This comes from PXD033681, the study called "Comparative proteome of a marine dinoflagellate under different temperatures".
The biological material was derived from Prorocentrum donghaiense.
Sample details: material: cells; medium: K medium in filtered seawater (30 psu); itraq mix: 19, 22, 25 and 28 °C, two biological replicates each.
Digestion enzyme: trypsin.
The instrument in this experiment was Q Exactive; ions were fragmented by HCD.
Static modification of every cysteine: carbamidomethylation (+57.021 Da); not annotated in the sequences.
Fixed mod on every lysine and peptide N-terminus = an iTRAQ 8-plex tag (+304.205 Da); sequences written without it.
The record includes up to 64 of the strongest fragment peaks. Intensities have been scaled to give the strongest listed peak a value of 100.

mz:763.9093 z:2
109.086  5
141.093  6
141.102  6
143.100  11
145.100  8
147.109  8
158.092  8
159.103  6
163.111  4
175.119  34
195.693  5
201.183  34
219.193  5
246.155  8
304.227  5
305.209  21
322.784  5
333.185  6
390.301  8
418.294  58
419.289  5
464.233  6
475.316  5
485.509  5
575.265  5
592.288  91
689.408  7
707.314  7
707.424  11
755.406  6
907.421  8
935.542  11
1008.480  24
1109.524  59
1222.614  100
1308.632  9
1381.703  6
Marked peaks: y1-17 = 158.092 | y1 = 175.119 | y2 = 246.155 | y3 = 333.185 | a1 = 390.301 | b1 = 418.294 | y4 = 464.233 | y5-17 = 575.265 | y5 = 592.288 | b4-18 = 689.408 | y6 = 707.314 | b4 = 707.424 | prec-17(2+) = 755.406 | y8 = 907.421 | b6 = 935.542 | y9 = 1008.480 | y10 = 1109.524
Ranking: {"LTTSIDQMSAR": "99%"}
Modified residues: only the fixed ones
Elemental formula: C56[13C]7H111N18[15N]O22S
Calculated mass: 1525.8077 Da
Mass error: -2.4 ppm
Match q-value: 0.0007
Observed mass: 1525.804 Da